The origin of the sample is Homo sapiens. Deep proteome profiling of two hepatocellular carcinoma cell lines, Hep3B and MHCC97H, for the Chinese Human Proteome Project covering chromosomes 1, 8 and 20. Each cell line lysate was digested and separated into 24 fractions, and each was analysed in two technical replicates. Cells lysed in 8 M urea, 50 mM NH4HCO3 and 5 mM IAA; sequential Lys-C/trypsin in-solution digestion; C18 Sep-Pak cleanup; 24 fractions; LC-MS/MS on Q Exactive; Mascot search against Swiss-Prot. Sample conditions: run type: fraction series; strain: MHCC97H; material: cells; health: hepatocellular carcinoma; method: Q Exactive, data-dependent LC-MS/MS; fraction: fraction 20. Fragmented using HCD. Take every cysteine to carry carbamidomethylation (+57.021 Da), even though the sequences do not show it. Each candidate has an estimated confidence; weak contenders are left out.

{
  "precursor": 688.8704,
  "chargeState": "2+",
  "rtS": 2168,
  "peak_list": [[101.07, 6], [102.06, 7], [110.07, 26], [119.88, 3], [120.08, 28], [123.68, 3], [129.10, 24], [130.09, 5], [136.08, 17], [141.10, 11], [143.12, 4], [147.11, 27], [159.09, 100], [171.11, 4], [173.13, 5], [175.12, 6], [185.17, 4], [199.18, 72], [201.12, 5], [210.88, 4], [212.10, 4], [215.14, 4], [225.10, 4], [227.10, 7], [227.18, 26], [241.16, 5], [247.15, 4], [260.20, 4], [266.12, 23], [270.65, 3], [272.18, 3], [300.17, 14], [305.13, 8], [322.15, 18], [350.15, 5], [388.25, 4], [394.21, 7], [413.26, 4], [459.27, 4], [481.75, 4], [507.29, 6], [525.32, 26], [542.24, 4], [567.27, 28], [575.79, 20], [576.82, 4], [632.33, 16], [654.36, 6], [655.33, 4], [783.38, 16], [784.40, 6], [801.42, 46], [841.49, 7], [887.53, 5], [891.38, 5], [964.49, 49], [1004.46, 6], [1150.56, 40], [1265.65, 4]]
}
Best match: ILWYFEHQLK, 0.99
PTMs: none; Theoretical neutral mass: 1375.7289 Da; Species: Homo sapiens; Measured neutral mass: 1375.726 Da; Residues whose order the peaks leave open: none
Explained peaks: 147.11 y1; 260.20 y2; 388.25 y3; 525.32 y4; 654.36 y5; 801.42 y6; 964.49 y7; 1150.56 y8; 575.79 y8 2+; 632.33 y9 2+; 227.18 b2; 413.26 b3; 129.10 y1-H2O; 130.09 y1-NH3; 784.40 y6-NH3; 567.27 y8-NH3 2+; 199.18 a2; 266.12 internal HQ; 272.18 internal LW-CO; 300.17 internal LW; 322.15 internal WY-CO; 350.15 internal WY; 101.07 imm. Q; 102.06 imm. E; 110.07 imm. H; 120.08 imm. F; 136.08 imm. Y; 159.09 imm. W